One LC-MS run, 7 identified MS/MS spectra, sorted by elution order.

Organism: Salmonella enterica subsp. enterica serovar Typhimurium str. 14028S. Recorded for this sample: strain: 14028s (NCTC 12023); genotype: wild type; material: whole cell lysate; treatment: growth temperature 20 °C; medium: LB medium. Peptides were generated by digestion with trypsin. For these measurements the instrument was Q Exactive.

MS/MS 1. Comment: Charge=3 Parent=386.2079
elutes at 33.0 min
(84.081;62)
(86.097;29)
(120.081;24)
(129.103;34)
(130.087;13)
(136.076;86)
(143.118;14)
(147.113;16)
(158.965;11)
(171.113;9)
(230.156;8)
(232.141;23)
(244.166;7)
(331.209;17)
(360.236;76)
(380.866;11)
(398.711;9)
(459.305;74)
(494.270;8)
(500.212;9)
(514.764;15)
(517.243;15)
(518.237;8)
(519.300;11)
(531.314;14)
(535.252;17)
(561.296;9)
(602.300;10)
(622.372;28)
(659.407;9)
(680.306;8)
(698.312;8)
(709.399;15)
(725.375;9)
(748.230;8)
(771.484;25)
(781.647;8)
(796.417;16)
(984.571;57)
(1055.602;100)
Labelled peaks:
147.113	y1 +K
360.236	y3 +GR
459.305	y4 +V
230.156	y4++
622.372	y5 +Y
709.399	y6 +S
514.764	y9++ +GDF
535.252	b5
698.312	b6 +Y
129.103	y1-H2O
130.087	y1-NH3
517.243	b5-H2O
680.306	b6-H2O
84.081	imm. K-NH3
120.081	imm. F
136.076	imm. Y
Top candidate: KGDFSYVGRK
Estimated confidence: almost certain, 99%
Cleavages seen: 6 of 9

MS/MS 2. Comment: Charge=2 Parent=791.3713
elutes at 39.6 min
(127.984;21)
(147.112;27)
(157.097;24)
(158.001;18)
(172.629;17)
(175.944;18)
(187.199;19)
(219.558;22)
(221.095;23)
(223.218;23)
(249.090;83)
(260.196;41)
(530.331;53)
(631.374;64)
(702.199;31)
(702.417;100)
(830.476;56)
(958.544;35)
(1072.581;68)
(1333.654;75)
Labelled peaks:
147.112	y1 +K
260.196	y2 +L
530.331	y5 +AQA
631.374	y6 +T
702.417	y7 +A
830.476	y8 +Q
958.544	y9 +Q
1072.581	y10 +N
1333.654	y12 +TC[Carbamidomethyl]
249.090	b2 +M[Oxidation]T
221.095	a2
Top candidate: M[Oxidation]TTC[Carbamidomethyl]NQQATAQALK
Estimated confidence: almost certain, 99%
Cleavages seen: 9 of 13

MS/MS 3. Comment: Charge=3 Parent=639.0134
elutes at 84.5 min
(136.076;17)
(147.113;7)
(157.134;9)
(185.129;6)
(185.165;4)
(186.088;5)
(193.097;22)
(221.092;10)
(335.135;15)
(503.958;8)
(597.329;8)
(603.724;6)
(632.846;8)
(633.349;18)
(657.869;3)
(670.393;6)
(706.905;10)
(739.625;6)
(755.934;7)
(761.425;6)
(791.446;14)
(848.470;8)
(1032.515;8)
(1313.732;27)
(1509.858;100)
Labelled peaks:
147.113	y1 +K
670.393	y7
1313.732	y12
706.905	y13++ +V
1509.858	y14 +P
221.092	b2 +GY
335.135	b3 +N
193.097	a2
186.088	int(NA)
136.076	imm. Y
Top candidate: GYNAPVC[Carbamidomethyl]LLTRPAANAVK
Estimated confidence: highly likely, 90%
Cleavages seen: 7 of 17

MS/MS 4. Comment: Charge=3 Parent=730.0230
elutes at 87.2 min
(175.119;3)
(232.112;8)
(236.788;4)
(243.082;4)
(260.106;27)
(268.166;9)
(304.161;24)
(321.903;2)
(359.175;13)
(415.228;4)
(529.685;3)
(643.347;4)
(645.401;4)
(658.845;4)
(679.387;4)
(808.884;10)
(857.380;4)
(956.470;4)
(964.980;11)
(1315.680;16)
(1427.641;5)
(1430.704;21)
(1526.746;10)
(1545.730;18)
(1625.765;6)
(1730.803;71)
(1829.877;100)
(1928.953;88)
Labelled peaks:
175.119	y1 +R
304.161	y2 +E
1315.680	y12
1430.704	y13 +D
1545.730	y14 +D
808.884	y15++ +A
1730.803	y16 +N
1829.877	y17 +V
1928.953	y18 +V
964.980	y18++
260.106	b2 +VC[Carbamidomethyl]
359.175	b3 +V
956.470	y18-NH3++
232.112	a2
Top candidate: VC[Carbamidomethyl]VVNADDALTMPVRGADER
Estimated confidence: highly likely, 90%
Cleavages seen: 9 of 19

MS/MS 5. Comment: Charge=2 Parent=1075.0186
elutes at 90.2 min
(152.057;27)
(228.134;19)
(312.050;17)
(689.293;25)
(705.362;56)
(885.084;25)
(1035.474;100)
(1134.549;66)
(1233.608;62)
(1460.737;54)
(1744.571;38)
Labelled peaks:
705.362	y6
1035.474	y9 +TDN
1134.549	y10 +V
1233.608	y11 +V
1460.737	y14 +GGI
228.134	b2 +NI
689.293	b6
Top candidate: NITC[Carbamidomethyl]AEGGIVVTDNPQFADK
Estimated confidence: highly likely, 90%
Cleavages seen: 6 of 19

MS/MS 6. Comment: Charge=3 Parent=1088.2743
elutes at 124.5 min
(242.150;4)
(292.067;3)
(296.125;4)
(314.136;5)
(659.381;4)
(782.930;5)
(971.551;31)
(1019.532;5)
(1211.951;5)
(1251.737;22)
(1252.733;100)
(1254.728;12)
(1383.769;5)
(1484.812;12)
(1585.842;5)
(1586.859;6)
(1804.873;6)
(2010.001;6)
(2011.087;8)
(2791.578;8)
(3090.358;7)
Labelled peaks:
971.551	y9
1252.733	y12 +PAL
1383.769	y13 +M
1484.812	y14 +T
1585.842	y15 +T
242.150	b2 +IQ
1251.737	b12
782.930	b15++ +PDT
2011.087	b19
296.125	int(PDT-H2O)
314.136	int(PDT)
1586.859	y15 M+1
Top candidate: IQPLRITASGTLPDTLTTMPALPSLEGLTVR
Estimated confidence: highly likely, 90%
Cleavages seen: 8 of 30

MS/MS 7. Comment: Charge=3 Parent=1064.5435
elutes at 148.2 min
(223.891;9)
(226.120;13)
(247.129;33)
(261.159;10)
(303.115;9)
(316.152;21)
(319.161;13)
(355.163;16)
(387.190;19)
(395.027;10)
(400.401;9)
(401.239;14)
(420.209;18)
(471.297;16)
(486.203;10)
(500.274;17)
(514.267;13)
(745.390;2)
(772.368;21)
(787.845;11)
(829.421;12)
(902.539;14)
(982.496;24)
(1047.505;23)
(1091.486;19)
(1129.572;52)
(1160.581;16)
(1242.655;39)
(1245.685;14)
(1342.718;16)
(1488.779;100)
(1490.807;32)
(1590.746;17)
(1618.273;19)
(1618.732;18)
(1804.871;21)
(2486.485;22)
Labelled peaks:
247.129	y2 +VE
902.539	y8
1488.779	y13
316.152	b3 +LSD
500.274	b5 +IA
829.421	b8 +PTM
1590.746	b15
355.163	int(PQE)
387.190	int(SDIA)
471.297	int(PLFI)
486.203	int(PQEM)
Top candidate: LSDIAPTMLSLMGMEIPQEMTGKPLFIVE
Estimated confidence: highly likely, 90%
Cleavages seen: 7 of 28